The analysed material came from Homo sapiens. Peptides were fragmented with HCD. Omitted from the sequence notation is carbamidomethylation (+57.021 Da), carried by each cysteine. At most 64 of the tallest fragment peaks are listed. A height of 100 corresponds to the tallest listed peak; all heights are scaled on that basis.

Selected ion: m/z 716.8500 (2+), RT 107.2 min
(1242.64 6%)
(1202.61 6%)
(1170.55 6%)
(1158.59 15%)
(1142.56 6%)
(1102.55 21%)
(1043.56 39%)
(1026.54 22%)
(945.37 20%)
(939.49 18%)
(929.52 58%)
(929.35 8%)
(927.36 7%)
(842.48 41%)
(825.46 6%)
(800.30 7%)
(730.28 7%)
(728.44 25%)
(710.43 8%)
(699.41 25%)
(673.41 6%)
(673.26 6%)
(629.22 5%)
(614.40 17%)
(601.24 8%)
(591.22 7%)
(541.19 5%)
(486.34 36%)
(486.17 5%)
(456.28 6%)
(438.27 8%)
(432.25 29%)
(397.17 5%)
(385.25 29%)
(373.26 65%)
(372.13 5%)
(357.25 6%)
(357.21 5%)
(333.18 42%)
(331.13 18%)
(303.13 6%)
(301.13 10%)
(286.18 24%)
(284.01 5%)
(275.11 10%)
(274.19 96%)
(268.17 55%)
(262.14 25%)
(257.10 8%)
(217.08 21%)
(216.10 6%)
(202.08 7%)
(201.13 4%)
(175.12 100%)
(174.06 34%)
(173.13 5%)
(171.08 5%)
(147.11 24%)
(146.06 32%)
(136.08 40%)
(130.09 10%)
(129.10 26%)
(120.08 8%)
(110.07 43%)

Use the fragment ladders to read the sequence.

Precursor m/z = 716.8500, charge = 2+, neutral mass = 1431.685 Da.

Beginning at water plus a proton (19.018), read the y ions from the C-terminus:
y1 175.12: +156.10 = R
y2 274.19: +99.07 = V
y3 373.26: +99.07 = V
y4 486.34: +113.08 = L/I
y5 614.40: +128.06 = Q
y6 728.44: +114.04 = N
y7 842.48: +114.04 = N
y8 929.52: +87.04 = S
y9 1043.56: +114.04 = N
y10 1158.59: +115.03 = D
Delta mass, final y ion to intact peptide (MH+): 274.10 = possibly H + H

b series (read from the N-terminus; start 1.007, a proton):
b1 174.06: +173.05 = M with the terminal +42.01
b2 275.11: +101.05 = T

Peptide: (+42.01)-MTDNSNNQLVVR | calculated mass: 1431.678 Da. Note that the steps do not separate L from I.

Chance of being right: 0.99
Peak identities: 146.06 a(1) | 174.06 b(1) | 175.12 y(1) | 202.08 NS internal | 217.08 TD internal | 257.10 b(2)-H2O | 274.19 y(2) | 275.11 b(2) | 331.13 TDN internal | 372.13 b(3)-H2O | 373.26 y(3) | 486.17 b(4)-H2O | 486.34 y(4) | 614.40 y(5) | 728.44 y(6) | 825.46 y(7)-NH3 | 842.48 y(7) | 929.35 b(8)-H2O | 929.52 y(8) | 1026.54 y(9)-NH3 | 1043.56 y(9) | 1158.59 y(10)